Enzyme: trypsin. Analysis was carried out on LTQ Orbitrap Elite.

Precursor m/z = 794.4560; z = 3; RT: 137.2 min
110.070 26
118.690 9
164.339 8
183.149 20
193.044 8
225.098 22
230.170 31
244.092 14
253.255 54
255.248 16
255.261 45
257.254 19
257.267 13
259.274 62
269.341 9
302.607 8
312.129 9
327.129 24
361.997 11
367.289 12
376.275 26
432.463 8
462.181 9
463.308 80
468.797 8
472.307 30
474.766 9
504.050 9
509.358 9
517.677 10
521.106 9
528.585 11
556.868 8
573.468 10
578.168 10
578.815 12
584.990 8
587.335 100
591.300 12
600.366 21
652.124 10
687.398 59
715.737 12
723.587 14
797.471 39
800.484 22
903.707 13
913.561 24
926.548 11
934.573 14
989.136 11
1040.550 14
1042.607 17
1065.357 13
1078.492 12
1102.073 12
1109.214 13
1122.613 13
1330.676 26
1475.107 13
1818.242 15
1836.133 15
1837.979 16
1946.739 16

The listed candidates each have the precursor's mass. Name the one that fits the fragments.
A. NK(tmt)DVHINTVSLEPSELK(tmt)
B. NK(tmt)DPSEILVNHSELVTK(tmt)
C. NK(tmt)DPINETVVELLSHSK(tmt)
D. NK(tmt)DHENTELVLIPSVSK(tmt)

Candidate C, NK(tmt)DPINETVVELLSHSK(tmt).

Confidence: 99%
What each peak is:
ion	m/z
y1	376.275
y2	463.308
y3	600.366
y4	687.398
y5	800.484
y6	913.561
y7	1042.607
b2	472.307
b3	587.335
b5	797.471
b7	1040.550
SHS internal	312.129
immonium H	110.070
intact tag	230.170